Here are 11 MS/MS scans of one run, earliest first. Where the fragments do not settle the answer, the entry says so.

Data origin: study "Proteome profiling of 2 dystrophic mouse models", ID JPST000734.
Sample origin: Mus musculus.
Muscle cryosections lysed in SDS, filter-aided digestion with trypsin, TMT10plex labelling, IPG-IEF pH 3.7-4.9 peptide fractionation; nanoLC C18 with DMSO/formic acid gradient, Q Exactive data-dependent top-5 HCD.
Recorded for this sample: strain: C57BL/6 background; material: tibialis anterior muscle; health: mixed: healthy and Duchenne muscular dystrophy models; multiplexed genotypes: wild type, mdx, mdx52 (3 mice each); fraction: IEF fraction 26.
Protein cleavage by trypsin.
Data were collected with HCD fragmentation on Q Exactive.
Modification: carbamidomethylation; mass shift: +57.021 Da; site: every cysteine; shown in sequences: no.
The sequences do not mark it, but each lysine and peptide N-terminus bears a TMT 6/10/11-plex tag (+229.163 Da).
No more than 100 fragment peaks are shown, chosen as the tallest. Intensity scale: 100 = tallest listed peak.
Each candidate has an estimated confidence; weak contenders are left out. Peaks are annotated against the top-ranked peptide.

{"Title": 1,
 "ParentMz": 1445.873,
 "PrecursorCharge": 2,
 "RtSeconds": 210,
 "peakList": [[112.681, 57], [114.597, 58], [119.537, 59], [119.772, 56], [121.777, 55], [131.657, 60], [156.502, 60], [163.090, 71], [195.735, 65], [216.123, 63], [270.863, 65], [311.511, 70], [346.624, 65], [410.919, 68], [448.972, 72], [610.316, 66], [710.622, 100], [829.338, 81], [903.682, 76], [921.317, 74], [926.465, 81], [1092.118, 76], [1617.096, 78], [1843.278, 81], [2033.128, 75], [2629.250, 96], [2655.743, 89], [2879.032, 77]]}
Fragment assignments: no assignments
Call: no confident match

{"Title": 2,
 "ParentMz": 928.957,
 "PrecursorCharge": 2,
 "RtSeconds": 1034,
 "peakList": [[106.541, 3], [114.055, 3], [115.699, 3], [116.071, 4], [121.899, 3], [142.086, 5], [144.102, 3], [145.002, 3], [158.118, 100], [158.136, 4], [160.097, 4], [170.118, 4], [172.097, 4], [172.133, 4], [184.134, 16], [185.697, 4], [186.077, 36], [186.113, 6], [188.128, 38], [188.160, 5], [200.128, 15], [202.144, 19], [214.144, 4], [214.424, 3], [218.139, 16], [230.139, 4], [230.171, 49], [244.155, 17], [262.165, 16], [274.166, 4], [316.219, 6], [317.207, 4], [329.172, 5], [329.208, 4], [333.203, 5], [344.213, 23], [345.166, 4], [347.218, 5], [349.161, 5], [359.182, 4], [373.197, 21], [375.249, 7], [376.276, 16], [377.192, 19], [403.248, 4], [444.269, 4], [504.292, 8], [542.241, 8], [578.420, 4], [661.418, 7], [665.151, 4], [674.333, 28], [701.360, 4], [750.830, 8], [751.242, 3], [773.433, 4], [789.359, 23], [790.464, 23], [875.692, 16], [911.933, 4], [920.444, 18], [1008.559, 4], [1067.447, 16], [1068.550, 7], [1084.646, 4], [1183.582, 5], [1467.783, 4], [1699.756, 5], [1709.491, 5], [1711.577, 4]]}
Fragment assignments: y1+ +K (376.276), y3+ +ER (661.418), y4+ +E (790.464), y6+ +YD (1068.550), y7+ +D (1183.582), b1+ +N (344.213), b4+ +SQD (674.333), b5+ +D (789.359), b7+ +YD (1067.447), y4-NH3+ (773.433), a1+ (316.219), a2+ (403.248), p-NH3++ (920.444), tag ion (230.171)
Call: NSQDDYDEERK, almost certain, 99%
PTMs: only the fixed ones
Protein: Signal recognition particle subunit SRP72 (Srp72, F8VQC1)

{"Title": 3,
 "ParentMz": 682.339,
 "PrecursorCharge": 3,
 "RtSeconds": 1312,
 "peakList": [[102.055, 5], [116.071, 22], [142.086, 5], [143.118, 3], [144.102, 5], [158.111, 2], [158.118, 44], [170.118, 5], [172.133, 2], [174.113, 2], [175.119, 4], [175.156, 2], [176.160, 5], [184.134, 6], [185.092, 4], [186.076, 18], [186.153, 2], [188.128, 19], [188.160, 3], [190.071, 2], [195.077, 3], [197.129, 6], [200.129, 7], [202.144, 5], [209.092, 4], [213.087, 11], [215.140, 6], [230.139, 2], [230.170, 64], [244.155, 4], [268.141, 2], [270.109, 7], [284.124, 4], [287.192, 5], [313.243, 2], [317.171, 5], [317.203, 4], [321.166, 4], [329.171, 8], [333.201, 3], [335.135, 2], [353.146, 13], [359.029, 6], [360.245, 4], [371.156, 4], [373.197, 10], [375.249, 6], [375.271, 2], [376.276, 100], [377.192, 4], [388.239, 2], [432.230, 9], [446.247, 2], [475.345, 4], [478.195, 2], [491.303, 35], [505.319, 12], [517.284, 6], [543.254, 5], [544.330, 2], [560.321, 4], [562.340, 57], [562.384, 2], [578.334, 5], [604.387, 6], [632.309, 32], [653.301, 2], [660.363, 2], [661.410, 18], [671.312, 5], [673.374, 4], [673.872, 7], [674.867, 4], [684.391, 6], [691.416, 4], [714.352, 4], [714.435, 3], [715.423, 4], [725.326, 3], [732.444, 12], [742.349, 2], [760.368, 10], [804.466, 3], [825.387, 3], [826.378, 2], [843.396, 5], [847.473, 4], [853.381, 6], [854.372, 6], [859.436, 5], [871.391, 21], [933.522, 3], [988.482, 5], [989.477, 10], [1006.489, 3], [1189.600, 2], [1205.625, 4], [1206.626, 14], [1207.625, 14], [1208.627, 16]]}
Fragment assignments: no assignments
Call: none found

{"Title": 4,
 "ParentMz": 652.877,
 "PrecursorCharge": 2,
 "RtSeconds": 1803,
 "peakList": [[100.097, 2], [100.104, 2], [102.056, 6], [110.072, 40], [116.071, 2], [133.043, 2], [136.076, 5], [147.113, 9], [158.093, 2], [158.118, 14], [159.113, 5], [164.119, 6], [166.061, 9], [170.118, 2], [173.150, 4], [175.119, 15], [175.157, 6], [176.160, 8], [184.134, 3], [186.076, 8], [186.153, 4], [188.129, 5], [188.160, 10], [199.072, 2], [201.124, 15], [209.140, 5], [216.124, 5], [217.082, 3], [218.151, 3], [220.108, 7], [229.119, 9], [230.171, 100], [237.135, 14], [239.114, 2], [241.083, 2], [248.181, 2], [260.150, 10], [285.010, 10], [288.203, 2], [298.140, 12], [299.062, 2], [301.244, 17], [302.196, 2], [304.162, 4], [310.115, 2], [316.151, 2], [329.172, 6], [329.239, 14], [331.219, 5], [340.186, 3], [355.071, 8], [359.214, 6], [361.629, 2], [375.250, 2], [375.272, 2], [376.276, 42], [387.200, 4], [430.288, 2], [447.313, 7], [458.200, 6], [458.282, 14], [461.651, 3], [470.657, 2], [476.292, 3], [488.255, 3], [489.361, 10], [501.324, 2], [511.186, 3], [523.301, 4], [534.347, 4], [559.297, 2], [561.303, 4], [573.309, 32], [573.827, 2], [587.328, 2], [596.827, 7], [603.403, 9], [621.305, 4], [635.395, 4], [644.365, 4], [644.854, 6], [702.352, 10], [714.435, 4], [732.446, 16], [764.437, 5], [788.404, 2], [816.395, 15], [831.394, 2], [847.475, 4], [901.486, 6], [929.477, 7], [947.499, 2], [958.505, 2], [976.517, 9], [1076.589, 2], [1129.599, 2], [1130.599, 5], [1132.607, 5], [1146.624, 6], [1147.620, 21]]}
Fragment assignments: y1+ +K (376.276), y2+ +L (489.361), y3+ +N (603.403), y5+ +ED (847.475), b1+ +E (359.214), b2+ +V (458.282), b3+ +E (587.328), b4+ +D (702.352), b5+ +N (816.395), b6+ +L (929.477), a1+ (331.219), a2+ (430.288), a5+ (788.404), a6+ (901.486), p-NH3++ (644.365), E immonium (102.056), tag ion (230.171)
Call: EVEDNLK, more likely than not, 70%

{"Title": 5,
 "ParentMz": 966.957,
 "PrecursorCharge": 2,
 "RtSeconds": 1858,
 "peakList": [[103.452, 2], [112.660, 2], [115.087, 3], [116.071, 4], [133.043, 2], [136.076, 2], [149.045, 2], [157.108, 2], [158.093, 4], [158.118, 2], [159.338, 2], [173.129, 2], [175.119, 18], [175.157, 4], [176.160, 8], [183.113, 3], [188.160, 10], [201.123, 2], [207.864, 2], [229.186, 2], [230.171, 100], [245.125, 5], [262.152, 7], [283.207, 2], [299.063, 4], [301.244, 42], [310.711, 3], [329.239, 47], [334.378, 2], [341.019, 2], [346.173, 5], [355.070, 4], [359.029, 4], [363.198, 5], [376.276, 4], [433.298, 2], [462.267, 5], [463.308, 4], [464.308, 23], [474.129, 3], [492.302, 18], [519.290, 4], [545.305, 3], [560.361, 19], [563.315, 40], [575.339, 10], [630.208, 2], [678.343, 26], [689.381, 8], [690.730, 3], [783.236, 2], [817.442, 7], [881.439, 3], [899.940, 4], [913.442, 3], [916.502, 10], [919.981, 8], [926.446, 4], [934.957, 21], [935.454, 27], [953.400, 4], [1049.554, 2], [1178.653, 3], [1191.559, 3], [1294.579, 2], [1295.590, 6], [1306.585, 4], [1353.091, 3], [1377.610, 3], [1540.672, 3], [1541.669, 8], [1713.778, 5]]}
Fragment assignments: y1+ +R (175.119), y2+ +S (262.152), y3+ +T (363.198), y4+ +V (462.267), y5+ +T (563.315), y6+ +D (678.343), y8+ +CD (953.400), y11+ +NQV (1294.579), b1+ +V (329.239), b2+ +Y (492.302), b5+ +M[Oxidation]NQ (881.439), y1-H2O+ (157.108), y1-NH3+ (158.093), y2-NH3+ (245.125), y3-NH3+ (346.173), y5-H2O+ (545.305), y12-CH4SO+ (1377.610), y13-CH4SO+ (1540.672), b3-CH4SO+ (575.339), b4-CH4SO+ (689.381), b5-CH4SO+ (817.442), a1+ (301.244), a2+ (464.308), p-CH4SO++ (934.957), internal TV-CO (173.129), internal TV-H2O (183.113), internal TV (201.123), C(cam) immonium (133.043), Y immonium (136.076), tag ion (230.171), p-CH4SO++ isotope (935.454)
Call: VYM[Oxidation]NQVCDDTVTSR, almost certain, 99%
PTMs: oxidation on M3
Protein: Armadillo repeat-containing X-linked protein 3 (Armcx3, Q8BHS6)

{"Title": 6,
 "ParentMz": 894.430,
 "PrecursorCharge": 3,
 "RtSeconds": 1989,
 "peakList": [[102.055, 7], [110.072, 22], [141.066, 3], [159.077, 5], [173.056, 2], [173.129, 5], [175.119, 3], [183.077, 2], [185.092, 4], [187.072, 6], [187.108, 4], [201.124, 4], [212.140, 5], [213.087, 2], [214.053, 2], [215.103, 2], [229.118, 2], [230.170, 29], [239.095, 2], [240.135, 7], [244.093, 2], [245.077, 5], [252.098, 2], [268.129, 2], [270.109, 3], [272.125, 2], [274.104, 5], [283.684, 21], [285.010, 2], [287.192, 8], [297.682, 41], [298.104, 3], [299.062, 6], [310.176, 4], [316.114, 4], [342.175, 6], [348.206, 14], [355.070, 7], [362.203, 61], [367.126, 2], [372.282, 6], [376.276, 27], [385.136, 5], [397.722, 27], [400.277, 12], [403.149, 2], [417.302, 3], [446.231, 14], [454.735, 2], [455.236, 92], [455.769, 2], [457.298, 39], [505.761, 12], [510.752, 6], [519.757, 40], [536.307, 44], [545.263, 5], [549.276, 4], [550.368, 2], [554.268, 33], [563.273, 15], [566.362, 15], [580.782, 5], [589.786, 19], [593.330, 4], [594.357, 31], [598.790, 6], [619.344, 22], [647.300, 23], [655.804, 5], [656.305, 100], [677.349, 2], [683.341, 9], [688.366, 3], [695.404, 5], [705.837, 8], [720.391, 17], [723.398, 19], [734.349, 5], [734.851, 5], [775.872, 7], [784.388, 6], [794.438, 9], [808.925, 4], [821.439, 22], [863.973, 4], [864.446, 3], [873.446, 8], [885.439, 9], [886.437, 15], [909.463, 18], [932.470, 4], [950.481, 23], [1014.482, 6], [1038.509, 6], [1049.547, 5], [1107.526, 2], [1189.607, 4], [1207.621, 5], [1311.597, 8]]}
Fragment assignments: y1+ +K (376.276), y2+ +C (536.307), y3+ +M[Oxidation] (683.341), y3++ (342.175), y4+ +T (784.388), y5+ +T (885.439), y6+ +E (1014.482), b1+ +G (287.192), b2+ +L (400.277), b3+ +G (457.298), b4+ +H (594.357), b4++ (297.682), b5+ +E (723.398), b5++ (362.203), b6+ +A (794.438), b6++ (397.722), b7+ +D (909.463), b7++ (455.236), b8+ +E (1038.509), b8++ (519.757), b9++ +S (563.273), b10++ +A (598.790), b11+ +D (1311.597), b11++ (656.305), b12++ +V (705.837), b13++ +G (734.349), y3-CH4SO+ (619.344), y3-CH4SO++ (310.176), y4-CH4SO+ (720.391), y5-CH4SO+ (821.439), y6-CH4SO+ (950.481), y7-CH4SO+ (1049.547), y9-CH4SO+ (1207.621), y11-NH3++ (734.851), b7-H2O++ (446.231), b8-H2O++ (510.752), b9-H2O+ (1107.526), b9-H2O++ (554.268), b10-H2O++ (589.786), b11-H2O++ (647.300), b14-H2O++ (775.872), a2+ (372.282), a4+ (566.362), a5+ (695.404), internal SA-H2O (141.066), internal SA (159.077), internal TV-CO (173.129), internal AD (187.072), internal DV-CO (187.108), internal TV (201.124), internal DV (215.103), internal VE (229.118), internal DE (245.077), internal DVG (272.125), internal SAD (274.104), internal EAD-H2O (298.104), internal EAD (316.114), internal ADES (403.149), E immonium (102.055), H immonium (110.072), tag ion (230.170)
Call: GLGHEADESADVGTVETTM[Oxidation]CK, almost certain, 99%
PTMs: oxidation on M19
Protein: Interferon gamma inducible protein 47 (Ifi47, Q99M59)

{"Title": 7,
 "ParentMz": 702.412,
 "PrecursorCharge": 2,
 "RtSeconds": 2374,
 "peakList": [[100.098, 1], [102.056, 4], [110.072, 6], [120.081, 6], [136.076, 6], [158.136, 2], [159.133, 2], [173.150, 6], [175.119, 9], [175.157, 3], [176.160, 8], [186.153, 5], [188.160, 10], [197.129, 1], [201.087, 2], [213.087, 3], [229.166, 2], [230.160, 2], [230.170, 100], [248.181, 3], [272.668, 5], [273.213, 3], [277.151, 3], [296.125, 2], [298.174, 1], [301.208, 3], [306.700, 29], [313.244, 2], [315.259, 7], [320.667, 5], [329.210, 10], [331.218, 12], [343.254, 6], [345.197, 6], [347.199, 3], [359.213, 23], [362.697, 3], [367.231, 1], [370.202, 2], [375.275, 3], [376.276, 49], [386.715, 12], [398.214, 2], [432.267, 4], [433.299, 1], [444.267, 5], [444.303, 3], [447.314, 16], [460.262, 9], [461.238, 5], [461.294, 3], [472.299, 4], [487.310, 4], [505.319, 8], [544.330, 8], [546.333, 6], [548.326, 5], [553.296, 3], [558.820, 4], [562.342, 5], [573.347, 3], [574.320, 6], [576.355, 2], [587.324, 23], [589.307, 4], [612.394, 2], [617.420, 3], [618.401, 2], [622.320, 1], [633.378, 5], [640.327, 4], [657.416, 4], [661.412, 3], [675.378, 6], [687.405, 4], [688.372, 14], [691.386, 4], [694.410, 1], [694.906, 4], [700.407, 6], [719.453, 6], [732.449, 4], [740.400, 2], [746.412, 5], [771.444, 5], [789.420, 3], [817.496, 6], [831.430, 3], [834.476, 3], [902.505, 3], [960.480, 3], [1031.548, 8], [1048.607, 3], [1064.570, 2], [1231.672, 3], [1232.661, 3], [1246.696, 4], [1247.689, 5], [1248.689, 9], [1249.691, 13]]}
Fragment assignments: y1+ +K (376.276), y2+ +E (505.319), y3+ +Q (633.378), y5+ +LA (817.496), b1+ +E (359.213), b2+ +L (472.299), b3+ +D (587.324), b4+ +L (700.407), b5+ +A (771.444), y2-H2O+ (487.310), a1+ (331.218), a2+ (444.303), E immonium (102.056), tag ion (230.170)
Call: ELDLAQEK, highly likely, 90%
PTMs: only the fixed ones
Protein: Phosphatidylinositol-4-phosphate 3-kinase catalytic subunit type 2 beta (Pik3c2b, E9QAN8)

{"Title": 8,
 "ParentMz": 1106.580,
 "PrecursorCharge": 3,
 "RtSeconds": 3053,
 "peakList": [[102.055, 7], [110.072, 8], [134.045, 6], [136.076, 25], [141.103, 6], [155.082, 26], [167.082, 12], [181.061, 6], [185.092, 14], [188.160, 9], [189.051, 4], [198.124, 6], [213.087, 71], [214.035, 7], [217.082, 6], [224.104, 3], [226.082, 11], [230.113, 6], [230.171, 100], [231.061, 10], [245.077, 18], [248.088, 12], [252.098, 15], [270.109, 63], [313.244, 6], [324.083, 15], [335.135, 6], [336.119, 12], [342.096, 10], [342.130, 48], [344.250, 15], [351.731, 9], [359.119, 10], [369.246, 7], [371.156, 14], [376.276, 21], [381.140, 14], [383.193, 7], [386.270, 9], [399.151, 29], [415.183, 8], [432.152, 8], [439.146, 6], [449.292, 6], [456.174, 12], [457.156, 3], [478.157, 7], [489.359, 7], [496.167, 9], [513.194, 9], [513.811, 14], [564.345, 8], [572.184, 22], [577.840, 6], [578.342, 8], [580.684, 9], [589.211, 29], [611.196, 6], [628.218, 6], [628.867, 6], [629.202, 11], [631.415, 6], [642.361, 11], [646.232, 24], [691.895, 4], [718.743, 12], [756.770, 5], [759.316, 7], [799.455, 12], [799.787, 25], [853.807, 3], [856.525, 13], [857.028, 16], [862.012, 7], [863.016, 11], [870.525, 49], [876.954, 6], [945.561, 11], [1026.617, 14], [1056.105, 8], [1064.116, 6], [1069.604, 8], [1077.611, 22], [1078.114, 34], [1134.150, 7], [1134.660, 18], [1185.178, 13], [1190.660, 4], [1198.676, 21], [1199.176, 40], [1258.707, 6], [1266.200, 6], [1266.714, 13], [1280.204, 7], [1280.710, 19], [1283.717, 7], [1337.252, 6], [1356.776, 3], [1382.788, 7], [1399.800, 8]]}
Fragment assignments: y1+ +D (134.045), y2+ +N (248.088), y5+ +PDE (589.211), y6+ +G (646.232), y7+ +L (759.316), b1+ +R (386.270), b6++ (449.292), b7+ +E (1026.617), b7++ (513.811), b8++ +Q (577.840), b9+ +E (1283.717), b9++ (642.361), b10+ +V (1382.788), b10++ (691.895), b11++ +K (870.525), b15++ (1077.611), b16++ +L (1134.150), b17++ +E (1198.676), b18++ +Y (1280.204), y2-NH3+ (231.061), y3-H2O+ (359.119), y5-NH3+ (572.184), y6-H2O+ (628.218), y6-NH3+ (629.202), b11-NH3++ (862.012), internal GPD (270.109), internal PDE (342.130), internal LGPD (383.193), internal GPDE (399.151), internal PSTE (415.183), internal PDEN (456.174), E immonium (102.055), Y immonium (136.076), tag ion (230.171), b8++ isotope (578.342), b15++ isotope (1078.114), b16++ isotope (1134.660), b17++ isotope (1199.176), b18++ isotope (1280.710)
Call: RTPSLLEQEVKPSTELEYLGPDEND, almost certain, 99%
PTMs: only the fixed ones
Protein: Solute carrier family 2, facilitated glucose transporter member 4 (Slc2a4, P14142)

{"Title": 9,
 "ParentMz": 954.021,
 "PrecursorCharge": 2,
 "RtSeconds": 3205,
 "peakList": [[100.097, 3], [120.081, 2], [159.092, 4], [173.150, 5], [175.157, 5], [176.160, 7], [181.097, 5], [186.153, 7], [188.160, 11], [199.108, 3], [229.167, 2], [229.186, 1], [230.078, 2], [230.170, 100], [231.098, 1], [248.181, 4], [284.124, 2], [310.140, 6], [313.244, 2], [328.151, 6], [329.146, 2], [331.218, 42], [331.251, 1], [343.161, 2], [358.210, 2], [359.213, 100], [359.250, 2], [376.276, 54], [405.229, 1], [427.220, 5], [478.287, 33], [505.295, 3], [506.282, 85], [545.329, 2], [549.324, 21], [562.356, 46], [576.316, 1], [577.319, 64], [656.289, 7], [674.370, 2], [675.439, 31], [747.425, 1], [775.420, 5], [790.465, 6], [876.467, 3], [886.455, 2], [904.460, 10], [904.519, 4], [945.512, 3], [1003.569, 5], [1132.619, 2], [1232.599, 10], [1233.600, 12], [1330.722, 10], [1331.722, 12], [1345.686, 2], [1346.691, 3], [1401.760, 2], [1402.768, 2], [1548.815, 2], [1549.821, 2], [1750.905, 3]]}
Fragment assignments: y1+ +K (376.276), y2+ +W (562.356), y3+ +I (675.439), y4+ +D (790.465), y6+ +VN (1003.569), y7+ +E (1132.619), y9+ +PT (1330.722), y10+ +A (1401.760), y11+ +F (1548.815), b1+ +E (359.213), b2+ +F (506.282), b3+ +A (577.319), b4+ +P (674.370), b5+ +T (775.420), b6+ +E (904.460), b9+ +VND (1232.599), b10+ +I (1345.686), y1-NH3+ (359.250), y2-NH3+ (545.329), b6-H2O+ (886.455), a1+ (331.218), a2+ (478.287), a3+ (549.324), a5+ (747.425), a6+ (876.467), p-NH3++ (945.512), internal PT-H2O (181.097), internal PT (199.108), internal ND (230.078), internal TE (231.098), internal PTE-H2O (310.140), internal PTE (328.151), internal VND (329.146), internal EVN (343.161), internal PTEV (427.220), internal PTEVND (656.289), F immonium (120.081), W immonium (159.092), tag ion (230.170), b9+ isotope (1233.600), y9+ isotope (1331.722), b10+ isotope (1346.691), y10+ isotope (1402.768), y11+ isotope (1549.821)
Call: EFAPTEVNDIWK, almost certain, 99%
PTMs: only the fixed ones
Protein: Kelch-like protein 41 (Klhl41, A2AUC9)

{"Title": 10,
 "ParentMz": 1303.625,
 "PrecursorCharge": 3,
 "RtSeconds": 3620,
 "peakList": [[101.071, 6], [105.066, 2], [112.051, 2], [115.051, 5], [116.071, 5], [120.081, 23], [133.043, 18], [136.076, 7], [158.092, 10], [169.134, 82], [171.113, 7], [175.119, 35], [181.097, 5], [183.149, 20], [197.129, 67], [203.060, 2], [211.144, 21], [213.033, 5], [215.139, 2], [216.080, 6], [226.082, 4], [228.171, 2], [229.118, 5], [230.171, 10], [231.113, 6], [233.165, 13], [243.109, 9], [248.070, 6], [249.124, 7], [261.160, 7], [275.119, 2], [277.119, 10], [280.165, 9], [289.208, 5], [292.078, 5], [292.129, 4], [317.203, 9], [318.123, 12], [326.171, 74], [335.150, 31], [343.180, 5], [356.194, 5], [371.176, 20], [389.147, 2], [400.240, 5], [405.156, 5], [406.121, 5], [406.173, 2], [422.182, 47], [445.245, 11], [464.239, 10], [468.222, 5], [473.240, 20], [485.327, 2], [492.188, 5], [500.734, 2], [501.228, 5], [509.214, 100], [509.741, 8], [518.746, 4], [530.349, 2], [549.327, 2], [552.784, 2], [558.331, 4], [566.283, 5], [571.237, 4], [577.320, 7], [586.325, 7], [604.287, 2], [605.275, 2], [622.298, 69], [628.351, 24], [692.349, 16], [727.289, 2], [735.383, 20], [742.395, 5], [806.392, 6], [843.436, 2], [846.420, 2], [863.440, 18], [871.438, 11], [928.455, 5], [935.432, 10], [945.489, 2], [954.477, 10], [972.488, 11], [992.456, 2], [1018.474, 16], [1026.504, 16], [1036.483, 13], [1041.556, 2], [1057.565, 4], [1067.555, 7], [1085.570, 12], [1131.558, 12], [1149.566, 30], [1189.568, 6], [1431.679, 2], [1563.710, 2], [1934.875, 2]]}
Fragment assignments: y1+ +R (175.119), y2+ +C (335.150), y3+ +S (422.182), y4+ +S (509.214), y5+ +L (622.298), y6+ +I (735.383), y7+ +Q (863.440), y8+ +Y (1026.504), y9+ +Y (1189.568), y11+ +NQ (1431.679), b1+ +S (317.203), b2+ +M[Oxidation] (464.239), b3+ +I (577.320), b4+ +D (692.349), b5+ +N (806.392), b6+ +E (935.432), b7+ +T (1036.483), b8+ +L (1149.566), y1-NH3+ (158.092), y2-NH3+ (318.123), y3-NH3+ (405.156), y4-NH3+ (492.188), y5-H2O+ (604.287), y5-NH3+ (605.275), y7-NH3+ (846.420), b2-CH4SO+ (400.240), b4-CH4SO+ (628.351), b5-CH4SO+ (742.395), b6-CH4SO+ (871.438), b7-CH4SO+ (972.488), b7-H2O+ (1018.474), b8-CH4SO+ (1085.570), b8-H2O+ (1131.558), a1+ (289.208), a3+ (549.327), internal GG (115.051), internal PV-CO (169.134), internal LG (171.113), internal LP-CO (183.149), internal PV (197.129), internal LP (211.144), internal TL (215.139), internal ID (229.118), internal FL-CO (233.165), internal NQ (243.109), internal SC (248.070), internal EF-CO (249.124), internal FL (261.160), internal EF (277.119), internal CM (292.078), internal QY (292.129), internal PVE (326.171), internal LGGQ (356.194), internal PLC (371.176), internal CMN (406.121), internal NQY (406.173), internal PVEF (473.240), internal PVEFL (586.325), Q immonium (101.071), F immonium (120.081), C(cam) immonium (133.043), Y immonium (136.076), tag ion (230.171)
Call: SM[Oxidation]IDNETLPVEFLGGQPLCMNQYYQILSSCR, almost certain, 99%
PTMs: oxidation on M2
Protein: Carnitine O-acetyltransferase (Crat, P47934)

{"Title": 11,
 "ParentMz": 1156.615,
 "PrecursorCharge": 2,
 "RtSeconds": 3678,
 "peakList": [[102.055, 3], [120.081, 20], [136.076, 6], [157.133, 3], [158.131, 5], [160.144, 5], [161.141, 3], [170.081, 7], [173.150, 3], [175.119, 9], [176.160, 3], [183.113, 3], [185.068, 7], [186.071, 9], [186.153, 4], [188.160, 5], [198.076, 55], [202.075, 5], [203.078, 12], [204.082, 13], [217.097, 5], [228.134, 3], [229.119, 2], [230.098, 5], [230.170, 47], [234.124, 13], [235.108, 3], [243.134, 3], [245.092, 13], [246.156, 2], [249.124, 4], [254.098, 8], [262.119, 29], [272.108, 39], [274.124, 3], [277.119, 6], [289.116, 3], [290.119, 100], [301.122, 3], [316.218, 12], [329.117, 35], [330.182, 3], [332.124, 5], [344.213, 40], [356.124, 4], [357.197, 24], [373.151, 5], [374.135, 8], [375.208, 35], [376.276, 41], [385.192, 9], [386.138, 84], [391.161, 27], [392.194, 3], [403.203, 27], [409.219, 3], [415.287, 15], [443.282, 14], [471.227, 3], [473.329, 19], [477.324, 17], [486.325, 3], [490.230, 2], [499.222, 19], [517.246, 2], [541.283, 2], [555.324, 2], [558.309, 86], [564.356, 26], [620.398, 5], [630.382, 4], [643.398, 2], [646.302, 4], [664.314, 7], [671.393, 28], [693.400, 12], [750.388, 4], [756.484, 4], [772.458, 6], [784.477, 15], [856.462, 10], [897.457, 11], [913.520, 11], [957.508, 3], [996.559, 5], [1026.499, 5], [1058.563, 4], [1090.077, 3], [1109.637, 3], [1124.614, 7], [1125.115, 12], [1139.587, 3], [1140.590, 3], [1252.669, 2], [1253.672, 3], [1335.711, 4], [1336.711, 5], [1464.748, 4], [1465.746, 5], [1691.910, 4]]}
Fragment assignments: y1+ +R (175.119), y2+ +A (246.156), y3+ +Y (409.219), y7+ (750.388), y8+ +F (897.457), y9+ +E (1026.499), y10+ +I (1139.587), y11+ +L (1252.669), b1+ +N (344.213), b2+ +V (443.282), b3+ +D (558.309), b4+ +L (671.393), b5+ +I (784.477), b6+ +E (913.520), y3-NH3+ (392.194), y12-CH4SO+ (1335.711), y13-CH4SO+ (1464.748), b3-NH3+ (541.283), b7-CH4SO+ (996.559), b8-CH4SO+ (1109.637), a1+ (316.218), a2+ (415.287), a4+ (643.398), a5+ (756.484), p-CH4SO++ (1124.614), internal FGG (262.119), internal EFGG (391.161), E immonium (102.055), F immonium (120.081), Y immonium (136.076), tag ion (230.170), p-CH4SO++ isotope (1125.115), y10+ isotope (1140.590), y11+ isotope (1253.672), y12-CH4SO+ isotope (1336.711), y13-CH4SO+ isotope (1465.746)
Call: NVDLIEM[Oxidation]LIEFGGNIYAR, almost certain, 99%
PTMs: oxidation on M7
Protein: Ankyrin repeat and SOCS box protein 13 (Asb13, Q8VBX0)